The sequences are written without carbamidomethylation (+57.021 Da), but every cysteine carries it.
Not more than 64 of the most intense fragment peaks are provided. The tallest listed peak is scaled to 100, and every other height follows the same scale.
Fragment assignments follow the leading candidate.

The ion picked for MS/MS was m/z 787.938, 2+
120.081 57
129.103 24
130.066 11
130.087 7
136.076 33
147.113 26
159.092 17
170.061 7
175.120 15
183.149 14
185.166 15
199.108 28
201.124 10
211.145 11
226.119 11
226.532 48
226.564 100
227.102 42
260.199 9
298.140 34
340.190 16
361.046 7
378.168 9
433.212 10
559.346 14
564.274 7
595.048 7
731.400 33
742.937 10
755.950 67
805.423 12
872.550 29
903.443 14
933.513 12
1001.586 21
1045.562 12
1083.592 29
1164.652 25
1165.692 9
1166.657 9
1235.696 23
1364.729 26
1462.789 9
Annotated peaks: internal PEA = 298.14, imm. Y = 136.08, y13++ = 731.40, y8 = 872.55, y1 = 147.11, y12 = 1364.73, y10 = 1164.65, y1-H2O = 129.10, y11 = 1235.70, y9 = 1001.59, b3 = 340.19, a2 = 183.15, b8 = 903.44, y5 = 559.35, b2 = 211.15, y2 = 260.20, y1-NH3 = 130.09
Candidate peptides: {"IPEAYESLILDALK": "secure, 99%"}
Mods: none
Formula: C73H119N15O23
Matched intensity: 39%
Cleavages seen: 10 of 13
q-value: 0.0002
Precursor neutral mass: 1573.861 Da
Residues whose order the peaks leave open: S7-L8, L10-A12

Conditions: Species sampled: Fomitopsis pinicola. Proteins were subjected to digestion with trypsin. Acquisition was done on Orbitrap Exploris 480.